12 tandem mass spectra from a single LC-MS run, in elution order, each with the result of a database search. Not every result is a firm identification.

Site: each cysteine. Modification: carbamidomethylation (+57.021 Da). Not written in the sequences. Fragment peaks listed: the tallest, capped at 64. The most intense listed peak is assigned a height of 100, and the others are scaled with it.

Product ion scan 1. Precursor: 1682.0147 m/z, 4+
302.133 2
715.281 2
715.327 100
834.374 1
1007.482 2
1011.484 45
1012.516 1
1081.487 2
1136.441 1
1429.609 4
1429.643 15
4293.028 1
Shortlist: unassigned

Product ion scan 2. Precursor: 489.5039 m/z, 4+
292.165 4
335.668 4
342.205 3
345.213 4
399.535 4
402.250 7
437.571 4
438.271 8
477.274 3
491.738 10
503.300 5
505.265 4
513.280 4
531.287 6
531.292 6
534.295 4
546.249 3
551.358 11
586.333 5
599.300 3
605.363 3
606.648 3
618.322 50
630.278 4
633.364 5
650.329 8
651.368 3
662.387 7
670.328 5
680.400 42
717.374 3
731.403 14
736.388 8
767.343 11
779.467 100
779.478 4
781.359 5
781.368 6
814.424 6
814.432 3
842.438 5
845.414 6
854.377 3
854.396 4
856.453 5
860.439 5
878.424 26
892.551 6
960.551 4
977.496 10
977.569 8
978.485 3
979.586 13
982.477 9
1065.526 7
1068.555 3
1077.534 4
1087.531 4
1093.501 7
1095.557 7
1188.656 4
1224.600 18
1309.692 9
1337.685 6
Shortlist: unknown
Some peaks fit a peptide that may have been co-isolated: SIVEIYKK (2+, m/z 490.29): 438.27 is y3; 551.36 is y4; 680.40 is y5; 779.47 is y6; 892.55 is y7

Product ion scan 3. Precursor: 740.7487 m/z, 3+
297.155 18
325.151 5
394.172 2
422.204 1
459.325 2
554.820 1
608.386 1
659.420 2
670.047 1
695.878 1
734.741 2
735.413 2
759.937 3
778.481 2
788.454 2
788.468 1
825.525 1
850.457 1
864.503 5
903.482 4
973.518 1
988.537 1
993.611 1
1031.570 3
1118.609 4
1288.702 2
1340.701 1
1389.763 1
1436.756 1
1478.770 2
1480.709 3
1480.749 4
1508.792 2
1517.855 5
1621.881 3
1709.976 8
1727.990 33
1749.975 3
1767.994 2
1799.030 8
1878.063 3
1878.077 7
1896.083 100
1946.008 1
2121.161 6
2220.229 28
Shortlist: no peptide assigned

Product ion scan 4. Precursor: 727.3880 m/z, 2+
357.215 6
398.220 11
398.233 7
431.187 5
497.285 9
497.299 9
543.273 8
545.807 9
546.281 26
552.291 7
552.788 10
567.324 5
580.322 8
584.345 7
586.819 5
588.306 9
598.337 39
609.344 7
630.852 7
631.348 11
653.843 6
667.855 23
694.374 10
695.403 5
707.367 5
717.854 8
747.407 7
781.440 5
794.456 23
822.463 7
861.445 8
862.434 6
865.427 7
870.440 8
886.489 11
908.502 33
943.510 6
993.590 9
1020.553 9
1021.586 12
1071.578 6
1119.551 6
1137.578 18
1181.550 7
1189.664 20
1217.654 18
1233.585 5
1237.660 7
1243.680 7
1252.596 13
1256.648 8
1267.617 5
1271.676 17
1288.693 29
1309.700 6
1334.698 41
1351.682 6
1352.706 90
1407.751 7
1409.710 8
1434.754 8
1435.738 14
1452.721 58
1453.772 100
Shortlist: no peptide assigned

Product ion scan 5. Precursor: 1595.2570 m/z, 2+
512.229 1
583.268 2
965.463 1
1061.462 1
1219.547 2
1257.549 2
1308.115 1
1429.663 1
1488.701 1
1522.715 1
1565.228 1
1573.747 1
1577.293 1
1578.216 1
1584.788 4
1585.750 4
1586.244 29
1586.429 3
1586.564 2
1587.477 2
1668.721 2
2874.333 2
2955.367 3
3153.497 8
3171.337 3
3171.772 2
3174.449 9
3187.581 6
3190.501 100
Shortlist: no peptide assigned

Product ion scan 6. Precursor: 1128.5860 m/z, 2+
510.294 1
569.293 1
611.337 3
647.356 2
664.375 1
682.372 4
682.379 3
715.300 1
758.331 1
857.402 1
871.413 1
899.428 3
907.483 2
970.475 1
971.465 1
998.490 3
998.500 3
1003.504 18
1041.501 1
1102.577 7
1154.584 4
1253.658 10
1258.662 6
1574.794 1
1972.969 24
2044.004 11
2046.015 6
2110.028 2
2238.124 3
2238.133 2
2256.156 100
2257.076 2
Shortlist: unassigned

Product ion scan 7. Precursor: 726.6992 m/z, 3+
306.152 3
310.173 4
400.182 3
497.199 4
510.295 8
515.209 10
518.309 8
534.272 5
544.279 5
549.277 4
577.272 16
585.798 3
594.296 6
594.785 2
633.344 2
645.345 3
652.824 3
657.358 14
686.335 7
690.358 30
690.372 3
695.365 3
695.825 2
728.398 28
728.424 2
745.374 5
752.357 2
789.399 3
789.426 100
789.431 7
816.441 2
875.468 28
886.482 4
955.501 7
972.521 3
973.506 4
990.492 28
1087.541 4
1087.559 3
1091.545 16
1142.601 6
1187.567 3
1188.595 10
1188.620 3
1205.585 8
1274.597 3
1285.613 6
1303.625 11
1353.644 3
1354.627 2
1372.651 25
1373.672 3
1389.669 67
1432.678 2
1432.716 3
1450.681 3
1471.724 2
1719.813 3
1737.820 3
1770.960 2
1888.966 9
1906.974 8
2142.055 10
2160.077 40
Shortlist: unassigned

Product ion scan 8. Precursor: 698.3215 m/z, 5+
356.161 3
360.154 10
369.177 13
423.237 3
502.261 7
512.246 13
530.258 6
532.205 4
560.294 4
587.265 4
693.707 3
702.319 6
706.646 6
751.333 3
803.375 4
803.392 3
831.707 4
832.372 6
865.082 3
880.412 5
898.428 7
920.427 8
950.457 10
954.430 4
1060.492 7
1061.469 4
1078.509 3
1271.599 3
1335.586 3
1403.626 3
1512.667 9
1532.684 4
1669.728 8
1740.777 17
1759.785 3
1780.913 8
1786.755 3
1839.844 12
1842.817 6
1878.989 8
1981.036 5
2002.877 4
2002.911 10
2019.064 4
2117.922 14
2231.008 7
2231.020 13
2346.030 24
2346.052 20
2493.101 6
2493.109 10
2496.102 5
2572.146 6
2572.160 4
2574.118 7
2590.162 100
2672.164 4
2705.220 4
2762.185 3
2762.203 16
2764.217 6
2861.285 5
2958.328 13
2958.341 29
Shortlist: none found

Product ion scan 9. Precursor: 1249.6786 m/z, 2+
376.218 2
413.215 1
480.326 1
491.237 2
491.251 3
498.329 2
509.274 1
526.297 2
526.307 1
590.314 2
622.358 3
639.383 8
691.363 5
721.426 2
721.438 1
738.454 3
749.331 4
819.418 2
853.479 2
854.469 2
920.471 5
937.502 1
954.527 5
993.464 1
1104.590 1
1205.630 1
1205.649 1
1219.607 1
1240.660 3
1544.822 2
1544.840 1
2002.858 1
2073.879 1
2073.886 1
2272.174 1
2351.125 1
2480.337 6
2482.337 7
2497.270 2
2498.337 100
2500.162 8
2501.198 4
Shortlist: not identified

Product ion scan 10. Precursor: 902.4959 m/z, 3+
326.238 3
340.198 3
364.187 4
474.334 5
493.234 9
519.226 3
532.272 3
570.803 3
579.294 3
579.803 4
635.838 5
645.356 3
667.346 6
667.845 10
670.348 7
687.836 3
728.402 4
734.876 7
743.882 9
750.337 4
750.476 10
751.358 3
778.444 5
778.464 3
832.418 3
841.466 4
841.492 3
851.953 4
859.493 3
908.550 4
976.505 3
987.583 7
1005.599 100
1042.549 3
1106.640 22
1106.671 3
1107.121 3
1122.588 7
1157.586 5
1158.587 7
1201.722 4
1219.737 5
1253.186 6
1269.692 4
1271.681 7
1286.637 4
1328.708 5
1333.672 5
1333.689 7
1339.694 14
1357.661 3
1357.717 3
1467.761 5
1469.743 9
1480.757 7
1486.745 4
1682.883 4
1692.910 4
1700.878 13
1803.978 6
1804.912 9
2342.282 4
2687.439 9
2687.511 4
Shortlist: no reliable match
Some peaks fit a peptide that may have been co-isolated: SIYQPNKPIDISELTPGTYILTIK (3+, m/z 902.17): 364.19 is b3; 750.48 is y6; 908.55 is y8; 1005.60 is y9; 1106.64 is y10; 1219.74 is y11; 1269.69 is b11

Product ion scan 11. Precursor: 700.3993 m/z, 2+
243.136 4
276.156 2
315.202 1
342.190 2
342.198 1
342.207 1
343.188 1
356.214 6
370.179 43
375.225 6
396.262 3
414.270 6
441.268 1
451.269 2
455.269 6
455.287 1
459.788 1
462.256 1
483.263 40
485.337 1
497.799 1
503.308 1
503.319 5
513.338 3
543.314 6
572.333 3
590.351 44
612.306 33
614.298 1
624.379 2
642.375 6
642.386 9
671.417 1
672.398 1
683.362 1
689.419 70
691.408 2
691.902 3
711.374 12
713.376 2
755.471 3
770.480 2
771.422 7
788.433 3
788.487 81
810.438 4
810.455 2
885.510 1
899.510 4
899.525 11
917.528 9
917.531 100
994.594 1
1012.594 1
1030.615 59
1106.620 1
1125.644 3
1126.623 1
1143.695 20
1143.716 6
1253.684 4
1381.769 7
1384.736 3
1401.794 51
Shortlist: no confident match

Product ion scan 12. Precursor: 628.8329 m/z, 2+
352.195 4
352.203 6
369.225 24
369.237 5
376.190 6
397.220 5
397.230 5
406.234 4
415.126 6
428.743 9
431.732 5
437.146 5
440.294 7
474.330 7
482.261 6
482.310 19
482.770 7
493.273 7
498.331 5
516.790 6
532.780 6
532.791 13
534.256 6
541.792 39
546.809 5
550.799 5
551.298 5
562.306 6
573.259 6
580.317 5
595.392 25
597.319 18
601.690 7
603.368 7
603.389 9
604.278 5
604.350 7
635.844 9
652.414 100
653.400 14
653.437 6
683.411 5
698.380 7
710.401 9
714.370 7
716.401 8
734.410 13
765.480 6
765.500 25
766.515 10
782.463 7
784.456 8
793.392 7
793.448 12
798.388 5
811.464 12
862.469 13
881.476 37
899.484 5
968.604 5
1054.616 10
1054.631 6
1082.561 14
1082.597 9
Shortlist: {"DFLFMETILK": "good"}
PTMs: none; Precursor mass error: -0.8 ppm; Matched intensity: 12%; Backbone bonds with an ion: 4 of 9
Identified fragments: 376.19 is b3; 474.33 is y4; 562.31 is y9-H2O²⁺; 603.37 is y5; 716.40 is y6-H2O; 734.41 is y6; 881.48 is y7

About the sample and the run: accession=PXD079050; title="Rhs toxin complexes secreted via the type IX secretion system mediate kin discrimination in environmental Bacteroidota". The biological source of the sample is Chryseobacterium nematophagum. Experimental condition: material: culture supernatant (secreted proteins); genotype: wild type; time: overnight culture; extract: TCA precipitation. The protease used was trypsin. Source instrument: timsTOF HT.